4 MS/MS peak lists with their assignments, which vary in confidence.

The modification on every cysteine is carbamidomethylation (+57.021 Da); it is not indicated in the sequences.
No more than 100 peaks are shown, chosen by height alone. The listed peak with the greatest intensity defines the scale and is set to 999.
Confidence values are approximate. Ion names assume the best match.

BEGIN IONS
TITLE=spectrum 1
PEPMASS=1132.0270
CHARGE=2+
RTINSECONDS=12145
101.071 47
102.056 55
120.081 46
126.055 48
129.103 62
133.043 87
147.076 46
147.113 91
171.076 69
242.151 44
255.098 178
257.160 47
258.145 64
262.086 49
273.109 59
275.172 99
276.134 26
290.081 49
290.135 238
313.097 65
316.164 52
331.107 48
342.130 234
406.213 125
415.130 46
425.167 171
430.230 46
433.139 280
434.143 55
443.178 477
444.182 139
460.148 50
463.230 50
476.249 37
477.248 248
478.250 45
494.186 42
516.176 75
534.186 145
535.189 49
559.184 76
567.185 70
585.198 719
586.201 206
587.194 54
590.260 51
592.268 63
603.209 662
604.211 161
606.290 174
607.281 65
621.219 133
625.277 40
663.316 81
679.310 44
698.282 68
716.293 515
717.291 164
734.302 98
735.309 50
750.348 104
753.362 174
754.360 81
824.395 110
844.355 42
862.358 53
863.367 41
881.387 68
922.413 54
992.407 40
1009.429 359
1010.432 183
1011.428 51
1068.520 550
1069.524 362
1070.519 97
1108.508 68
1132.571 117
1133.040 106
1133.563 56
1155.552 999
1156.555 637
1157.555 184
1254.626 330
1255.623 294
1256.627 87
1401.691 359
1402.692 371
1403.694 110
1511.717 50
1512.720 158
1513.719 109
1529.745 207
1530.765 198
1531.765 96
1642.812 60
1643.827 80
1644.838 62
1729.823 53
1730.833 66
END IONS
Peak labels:
101.071	Q immonium
102.056	E immonium
120.081	F immonium
129.103	y1-18
133.043	C(cam) immonium
147.113	y1
242.151	internal LQ
255.098	b2-18
257.160	y2-18
258.145	y2-17
262.086	internal CT
273.109	b2
275.172	y2
276.134	internal QF
290.081	internal EC
316.164	internal PFA
406.213	y3
415.130	b3-18
430.230	internal TSLQ
433.139	b3
434.143	b3 M+1
476.249	internal SLQF
477.248	y4
478.250	y4 M+1
516.176	b4-18
534.186	b4
535.189	b4 M+1
603.209	b5-18
604.211	b5-18 M+1
606.290	y5
621.219	b5
663.316	internal PFAFEA
716.293	b6-18
717.291	b6-18 M+1
734.302	b6
735.309	b6 M+1
753.362	y6
754.360	y6 M+1
824.395	y7
844.355	b7-18
862.358	b7
863.367	b7 M+1
992.407	b8-17
1009.429	b8
1010.432	b8 M+1
1011.428	b8 M+2
1068.520	y9
1069.524	y9 M+1
1070.519	y9 M+2
1108.508	b9
1155.552	y10
1156.555	y10 M+1
1157.555	y10 M+2
1254.626	y11
1255.623	y11 M+1
1256.627	y11 M+2
1401.691	y12
1402.692	y12 M+1
1403.694	y12 M+2
1512.720	y13-17
1513.719	y13-17 M+1
1529.745	y13
Candidate: [+42.0106]-TECTSLQFVSPFAFEAMQK [secure, 99%]
Precursor mass error: +2.5 ppm; Explained intensity: 71%; Protein match: Integrator complex subunit 2 (INTS2, Q9H0H0); Order taken from the database: T1-E2, P11-F12

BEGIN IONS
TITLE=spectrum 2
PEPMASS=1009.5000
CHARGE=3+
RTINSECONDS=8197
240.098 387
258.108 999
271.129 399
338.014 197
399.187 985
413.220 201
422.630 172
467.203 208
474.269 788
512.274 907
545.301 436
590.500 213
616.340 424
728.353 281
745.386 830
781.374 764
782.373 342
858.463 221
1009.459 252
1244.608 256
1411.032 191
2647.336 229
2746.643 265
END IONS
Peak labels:
240.098	internal EQ-18
258.108	internal EQ
271.129	b2
399.187	b3
413.220	internal PAML
474.269	y4
512.274	b4
545.301	y5
616.340	y6
728.353	b6
745.386	y7
781.374	b7-18
782.373	b7-18 M+1
858.463	y8
1244.608	y11
Candidate: [+42.0106]-VEQLDTAVITPAMLEEEEQLEAAGLER [probable, 90%]
Precursor mass error: -0.7 ppm; Explained intensity: 83%; Protein match: Lymphoid-specific helicase (HELLS, Q9NRZ9); Order taken from the database: V1-E2, D5-T6, A7-E16, E17-Q19, G24-R27

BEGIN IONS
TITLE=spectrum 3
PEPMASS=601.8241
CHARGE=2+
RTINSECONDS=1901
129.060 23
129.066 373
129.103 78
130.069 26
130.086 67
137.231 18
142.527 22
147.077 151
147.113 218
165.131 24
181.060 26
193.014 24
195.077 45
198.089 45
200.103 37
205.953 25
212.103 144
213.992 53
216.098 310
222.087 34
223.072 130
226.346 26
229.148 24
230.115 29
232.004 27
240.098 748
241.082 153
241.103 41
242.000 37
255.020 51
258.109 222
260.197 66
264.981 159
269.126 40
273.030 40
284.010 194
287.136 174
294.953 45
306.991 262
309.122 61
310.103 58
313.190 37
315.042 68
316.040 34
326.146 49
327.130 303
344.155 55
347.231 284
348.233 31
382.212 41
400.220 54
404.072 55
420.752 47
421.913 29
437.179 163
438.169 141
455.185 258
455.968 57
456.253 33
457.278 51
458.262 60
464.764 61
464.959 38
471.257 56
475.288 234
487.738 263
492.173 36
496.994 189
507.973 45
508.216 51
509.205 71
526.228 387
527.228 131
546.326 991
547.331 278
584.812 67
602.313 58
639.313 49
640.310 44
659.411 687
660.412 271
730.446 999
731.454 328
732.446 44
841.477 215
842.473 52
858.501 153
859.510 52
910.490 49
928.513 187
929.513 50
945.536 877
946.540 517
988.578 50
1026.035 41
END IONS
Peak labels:
129.103	y1-18
130.086	y1-17
147.113	y1
198.089	internal QS-18
200.103	internal QA
216.098	internal QS
230.115	a2
240.098	b2-18
241.082	b2-17
241.103	b2-18 M+1
258.109	b2
260.197	y2
269.126	internal SQA-18
287.136	internal SQA
313.190	internal QAL
326.146	internal QSQ-18
327.130	b3-18
344.155	internal QSQ
347.231	y3
348.233	y3 M+1
400.220	internal SQAL
420.752	y8-18^2
455.185	b4-18
457.278	y4-18
458.262	y4-17
464.764	y9-17^2
475.288	y4
526.228	b5-18
527.228	b5-18 M+1
546.326	y5
547.331	y5 M+1
639.313	b6-18
659.411	y6
660.412	y6 M+1
730.446	y7
731.454	y7 M+1
841.477	y8-17
858.501	y8
859.510	y8 M+1
928.513	y9-17
929.513	y9-17 M+1
945.536	y9
946.540	y9 M+1
Candidate: EQSQALAQSIK [secure, 99%]
Precursor mass error: +2.8 ppm; Explained intensity: 72%; Protein match: TM2 domain-containing protein 3 (TM2D3, Q9BRN9); Order taken from the database: E1-Q2

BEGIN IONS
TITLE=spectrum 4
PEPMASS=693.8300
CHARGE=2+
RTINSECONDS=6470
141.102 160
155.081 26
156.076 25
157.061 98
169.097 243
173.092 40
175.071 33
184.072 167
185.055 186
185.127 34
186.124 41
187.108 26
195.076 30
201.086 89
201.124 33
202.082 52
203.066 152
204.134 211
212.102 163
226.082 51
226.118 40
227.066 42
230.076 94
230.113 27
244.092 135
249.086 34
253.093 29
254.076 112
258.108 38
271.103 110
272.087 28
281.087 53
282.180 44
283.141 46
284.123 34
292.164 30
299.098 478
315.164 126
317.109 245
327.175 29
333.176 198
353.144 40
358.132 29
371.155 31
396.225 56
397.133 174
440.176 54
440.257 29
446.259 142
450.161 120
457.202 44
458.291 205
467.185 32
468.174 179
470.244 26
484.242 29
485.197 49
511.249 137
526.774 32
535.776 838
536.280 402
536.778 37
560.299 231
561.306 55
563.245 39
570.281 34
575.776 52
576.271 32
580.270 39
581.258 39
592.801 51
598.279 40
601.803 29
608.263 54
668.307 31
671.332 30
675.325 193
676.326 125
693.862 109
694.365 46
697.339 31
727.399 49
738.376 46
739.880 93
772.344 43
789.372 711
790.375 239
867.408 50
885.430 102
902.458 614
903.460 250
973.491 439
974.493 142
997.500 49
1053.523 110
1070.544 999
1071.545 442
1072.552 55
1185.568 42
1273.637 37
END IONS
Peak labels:
141.102	internal PA-28
169.097	internal PA
175.071	internal SN[+0.9840]-28
184.072	b2-18
185.055	b2-17
185.127	internal AL
186.124	y2-18
187.108	y2-17
202.082	b2
203.066	internal SN[+0.9840]
204.134	y2
230.076	internal ND
282.180	internal PAL
284.123	internal N[+0.9840]PA
299.098	b3-18
315.164	y3-18
317.109	b3
333.176	y3
371.155	internal SN[+0.9840]PA
396.225	internal PALN
397.133	b4-17
446.259	y4
457.202	a5
467.185	b5-18
468.174	b5-17
485.197	b5
511.249	internal PALND
526.774	y10-18^2
535.776	y10^2
536.280	y10^2 M+1
536.778	y10^2 M+2
560.299	y5
561.306	y5 M+1
580.270	b6-18
581.258	b6-17
598.279	b6
675.325	y6
676.326	y6 M+1
772.344	y7-17
789.372	y7
790.375	y7 M+1
885.430	y8-17
902.458	y8
903.460	y8 M+1
973.491	y9
974.493	y9 M+1
1053.523	y10-17
1070.544	y10
1071.545	y10 M+1
1072.552	y10 M+2
1185.568	y11
Candidate: NSN[+0.9840]PALNDNLEKG [uncertain, 50%]; else N[+0.9840]SNPALNDNLEKG [uncertain, 45%]
Protein match: Chloride intracellular channel protein 1 (CLIC1, O00299)

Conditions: The sample was prepared from Homo sapiens. Spectra were acquired by HCD fragmentation.